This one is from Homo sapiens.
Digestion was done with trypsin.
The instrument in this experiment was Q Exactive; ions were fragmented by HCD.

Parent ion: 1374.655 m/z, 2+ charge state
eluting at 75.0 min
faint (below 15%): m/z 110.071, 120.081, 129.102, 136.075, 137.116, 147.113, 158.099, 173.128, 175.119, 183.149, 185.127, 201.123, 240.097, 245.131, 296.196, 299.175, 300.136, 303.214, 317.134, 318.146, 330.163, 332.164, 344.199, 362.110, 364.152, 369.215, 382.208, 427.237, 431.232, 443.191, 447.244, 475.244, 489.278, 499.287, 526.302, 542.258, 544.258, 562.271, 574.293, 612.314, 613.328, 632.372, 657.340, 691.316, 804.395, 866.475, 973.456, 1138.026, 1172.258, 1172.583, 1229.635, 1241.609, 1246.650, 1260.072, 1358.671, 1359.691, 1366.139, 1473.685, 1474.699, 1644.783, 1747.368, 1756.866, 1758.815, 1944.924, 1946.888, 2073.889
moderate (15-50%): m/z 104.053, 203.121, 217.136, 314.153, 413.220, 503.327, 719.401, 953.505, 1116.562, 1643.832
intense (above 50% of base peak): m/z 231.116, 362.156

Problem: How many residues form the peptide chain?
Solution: It contains 24 residues.

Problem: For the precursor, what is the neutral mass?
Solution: With 1.00728 as the proton mass, (m/z − 1.00728) × 2 = 2747.295 Da.

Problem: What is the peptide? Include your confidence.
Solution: MVMISLEGEDGLDEIYSFSESLRK
Estimated confidence: 99%

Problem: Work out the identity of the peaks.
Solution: 147.113 = y_1+, 303.214 = y_2+, 503.327 = y_4+, 632.372 = y_5+, 719.401 = y_6+, 866.475 = y_7+, 953.505 = y_8+, 1116.562 = y_9+, 1229.635 = y_10+, 1358.671 = y_11+, 1643.832 = y_14+, 1944.924 = y_17+, 231.116 = b_2+, 362.156 = b_3+, 475.244 = b_4+, 562.271 = b_5+, 804.395 = b_7+, 129.102 = y_1-H2O+, 544.258 = b_5-H2O+, 657.340 = b_6-H2O+, 203.121 = a_2+, 447.244 = a_4+, 1366.139 = prec-NH3++, 173.128 = internal-IS-CO, 201.123 = internal-IS, 217.136 = internal-MI-CO, 245.131 = internal-MI, 314.153 = internal-MIS-H2O, 330.163 = internal-SLE, 332.164 = internal-MIS, 344.199 = internal-VMI, 364.152 = internal-FSE, 431.232 = internal-VMIS, 104.053 = Imm-M, 120.081 = Imm-F, 136.075 = Imm-Y

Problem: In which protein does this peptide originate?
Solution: X-ray repair cross-complementing protein 5 (XRCC5, P13010), residues 210 to 233.

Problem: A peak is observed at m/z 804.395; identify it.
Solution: It is b_7+ at m/z 804.395: the first 7 residues (MVMISLE), charge 1+.

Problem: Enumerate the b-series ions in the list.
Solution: b2, b3, b4, b5 and b7.